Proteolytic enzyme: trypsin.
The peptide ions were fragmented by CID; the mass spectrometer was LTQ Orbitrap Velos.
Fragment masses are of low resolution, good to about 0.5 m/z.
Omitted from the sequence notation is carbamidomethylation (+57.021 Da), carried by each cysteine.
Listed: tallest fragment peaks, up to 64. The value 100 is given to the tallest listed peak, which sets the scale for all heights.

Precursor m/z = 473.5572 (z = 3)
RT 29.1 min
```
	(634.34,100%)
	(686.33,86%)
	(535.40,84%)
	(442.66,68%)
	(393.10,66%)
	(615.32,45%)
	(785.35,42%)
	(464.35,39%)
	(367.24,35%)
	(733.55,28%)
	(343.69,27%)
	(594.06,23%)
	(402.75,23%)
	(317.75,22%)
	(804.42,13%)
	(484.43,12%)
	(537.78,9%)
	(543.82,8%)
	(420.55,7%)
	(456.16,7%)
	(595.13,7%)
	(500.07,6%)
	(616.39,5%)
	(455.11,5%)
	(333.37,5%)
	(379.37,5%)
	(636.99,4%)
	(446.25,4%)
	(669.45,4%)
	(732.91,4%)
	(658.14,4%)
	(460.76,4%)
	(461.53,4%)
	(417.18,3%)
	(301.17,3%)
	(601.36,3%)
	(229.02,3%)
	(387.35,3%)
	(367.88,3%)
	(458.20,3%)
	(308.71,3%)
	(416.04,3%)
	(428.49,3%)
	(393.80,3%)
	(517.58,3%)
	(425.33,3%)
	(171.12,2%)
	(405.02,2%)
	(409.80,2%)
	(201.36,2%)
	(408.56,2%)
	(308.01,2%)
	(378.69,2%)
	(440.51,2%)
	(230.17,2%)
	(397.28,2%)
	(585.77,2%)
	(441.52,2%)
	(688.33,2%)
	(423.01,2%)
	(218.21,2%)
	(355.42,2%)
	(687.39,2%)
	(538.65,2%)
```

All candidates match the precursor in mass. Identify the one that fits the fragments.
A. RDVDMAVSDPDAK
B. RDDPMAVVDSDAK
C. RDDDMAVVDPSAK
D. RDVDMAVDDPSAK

It is B, RDDPMAVVDSDAK. Matched ions (b and y): 8 for A, 23 for B, 9 for C and 8 for D.

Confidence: confident
Fragment assignments: 317.75 (y6++) | 333.37 (y3) | 343.69 (b6++) | 367.24 (y7++) | 387.35 (b3) | 393.10 (b7++) | 402.75 (y8++) | 442.66 (b8++) | 484.43 (b4) | 535.40 (y5) | 543.82 (b10++) | 601.36 (b11++) | 615.32 (b5) | 616.39 (b5 M+1) | 634.34 (y6) | 636.99 (b12++) | 686.33 (b6) | 687.39 (b6 M+1) | 733.55 (y7) | 785.35 (b7) | 804.42 (y8)